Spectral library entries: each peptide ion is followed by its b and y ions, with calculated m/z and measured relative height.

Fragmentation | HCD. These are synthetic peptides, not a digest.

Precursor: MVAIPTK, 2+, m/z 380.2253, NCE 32
147.113 0.13 y1
231.116 0.08 b2
248.160 0.13 y2
302.153 0.04 b3
345.213 1.00 y3
458.297 0.05 y4
529.334 0.11 y5
628.403 0.05 y6

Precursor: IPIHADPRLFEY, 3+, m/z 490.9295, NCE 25
182.081 0.80 y1
211.144 0.08 b2
311.124 0.02 y2
324.179 0.08 b6^2
324.228 0.02 b3
412.719 0.09 y6^2
450.756 0.04 b8^2
461.287 0.05 b4
507.298 0.03 b9^2
532.324 0.02 b5
574.280 0.33 y9^2
580.832 0.15 b10^2
630.822 0.10 y10^2
645.354 0.86 b11^2
647.351 0.32 b6
679.349 1.00 y11^2
824.430 0.21 y6
939.457 0.02 y7
1010.494 0.03 y8
1147.553 0.02 y9

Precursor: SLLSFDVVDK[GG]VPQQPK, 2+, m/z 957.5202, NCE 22
201.123 0.04 b2
244.166 0.20 y2
314.207 0.04 b3
372.224 0.04 y3
401.239 0.04 b4
548.308 0.02 b5
597.336 1.00 y5
663.335 0.08 b6
696.404 0.16 y6
757.404 0.07 y12^2
762.403 0.11 b7
800.920 0.20 y13^2
835.941 0.02 b14^2
857.462 0.13 y14^2
861.472 0.07 b8
914.004 0.01 y15^2
938.542 0.13 y7
976.499 0.08 b9
1053.569 0.28 y8
1152.637 0.26 y9
1218.636 0.10 b10
1251.706 0.08 y10
1317.705 0.54 b11
1366.733 0.12 y11
1513.801 0.03 y12
1542.816 0.02 b13
1600.833 0.04 y13
1670.875 0.09 b14

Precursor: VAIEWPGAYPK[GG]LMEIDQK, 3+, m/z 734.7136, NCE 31
147.113 0.05 y1
171.113 0.23 b2
275.171 0.14 y2
284.197 0.10 b3
390.198 0.08 y3
413.239 0.11 b4
503.282 0.08 y4
559.797 0.01 y8^2
599.319 0.07 b5
608.324 0.51 y9^2
632.325 0.08 y5
689.855 0.12 y10^2
696.372 0.01 b6
725.374 0.03 y11^2
753.885 0.03 y12^2
763.365 0.12 y6
802.411 1.00 y13^2
824.430 0.03 b8
876.450 0.11 y7
895.451 0.29 y14^2
959.972 0.02 y15^2
987.493 0.02 b9
1016.514 0.03 y16^2
1052.033 0.01 y17^2
1118.587 0.03 y8
1215.640 0.30 y9
1378.703 0.06 y10
1449.741 0.01 y11
1506.762 0.02 y12
1603.815 0.06 y13

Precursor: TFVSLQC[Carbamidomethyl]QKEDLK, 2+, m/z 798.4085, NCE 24
147.113 0.34 y1
249.123 0.69 b2
260.197 1.00 y2
348.192 0.31 b3
375.224 0.17 y3
435.224 0.13 b4
504.266 0.10 y4
548.308 0.07 b5
581.300 0.07 y9^2
624.816 0.61 y10^2
632.361 0.12 y5
668.814 0.22 b11^2
674.350 0.98 y11^2
676.366 0.06 b6
747.885 0.13 y12^2
760.420 0.08 y6
920.451 0.35 y7
1048.509 0.56 y8
1092.551 0.11 b9
1161.593 0.16 y9
1221.593 0.14 b10
1248.625 0.70 y10
1336.620 0.83 b11
1347.694 0.27 y11
1449.704 0.27 b12

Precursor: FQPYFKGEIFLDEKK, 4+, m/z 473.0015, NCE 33
147.113 0.91 y1
202.629 0.11 y3^2
275.208 0.64 y2
276.134 1.00 b2
298.176 0.04 y7^3
316.684 0.12 y5^2
390.219 0.14 y6^2
446.761 0.07 y7^2
519.277 0.98 y4
538.624 0.56 y13^3
539.793 0.06 y9^2
603.840 0.35 y10^2
632.361 0.83 y5
677.374 0.27 y11^2
743.374 0.05 b12^2
758.906 0.30 y12^2
779.430 0.69 y6
892.514 0.12 y7
997.478 0.11 b8
1078.578 0.24 y9